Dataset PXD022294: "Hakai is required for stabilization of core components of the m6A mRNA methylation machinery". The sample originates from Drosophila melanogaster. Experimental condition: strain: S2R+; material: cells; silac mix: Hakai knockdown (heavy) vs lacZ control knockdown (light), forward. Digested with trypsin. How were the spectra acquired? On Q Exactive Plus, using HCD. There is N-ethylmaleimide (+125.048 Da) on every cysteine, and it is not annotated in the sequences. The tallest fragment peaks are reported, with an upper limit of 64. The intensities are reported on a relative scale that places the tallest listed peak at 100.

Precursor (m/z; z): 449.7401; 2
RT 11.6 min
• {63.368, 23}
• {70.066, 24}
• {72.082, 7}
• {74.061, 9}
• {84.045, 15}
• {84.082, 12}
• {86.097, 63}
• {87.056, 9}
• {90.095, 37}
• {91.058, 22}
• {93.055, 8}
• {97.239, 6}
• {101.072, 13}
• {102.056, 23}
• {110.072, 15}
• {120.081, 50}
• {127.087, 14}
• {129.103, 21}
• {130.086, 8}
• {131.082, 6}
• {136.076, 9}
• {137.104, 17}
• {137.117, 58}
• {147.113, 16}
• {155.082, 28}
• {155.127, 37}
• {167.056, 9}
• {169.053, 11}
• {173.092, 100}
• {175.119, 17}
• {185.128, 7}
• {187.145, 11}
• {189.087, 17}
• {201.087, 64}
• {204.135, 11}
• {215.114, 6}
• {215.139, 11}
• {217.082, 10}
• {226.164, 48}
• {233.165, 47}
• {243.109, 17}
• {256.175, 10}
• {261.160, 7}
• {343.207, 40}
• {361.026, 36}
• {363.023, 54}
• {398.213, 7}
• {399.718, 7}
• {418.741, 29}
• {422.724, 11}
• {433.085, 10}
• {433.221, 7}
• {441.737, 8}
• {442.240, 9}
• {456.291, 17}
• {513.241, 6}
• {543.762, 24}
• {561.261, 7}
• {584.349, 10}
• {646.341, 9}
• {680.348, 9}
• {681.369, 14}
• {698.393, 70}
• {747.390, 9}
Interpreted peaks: imm T at 74.061 | imm E-H2O at 84.045 | imm L/I at 86.097 | imm N at 87.056 | imm Q at 101.072 | imm E at 102.056 | y1-H2O at 137.117 | y1 at 155.127 | a2 at 173.092 | b2 at 201.087 | y2 at 256.175 | y3 at 343.207 | y4 at 456.291 | y5 at 584.349 | y6-NH3 at 681.369 | y6 at 698.393
Call: AENQISTK(+8)
Probability: 99%
Modified residues: a heavy SILAC label on K8
Chemical formula: C30[13C]6H63N9[15N]2O15
Taxon: Drosophila melanogaster
Stretches of unproven order: A1-E2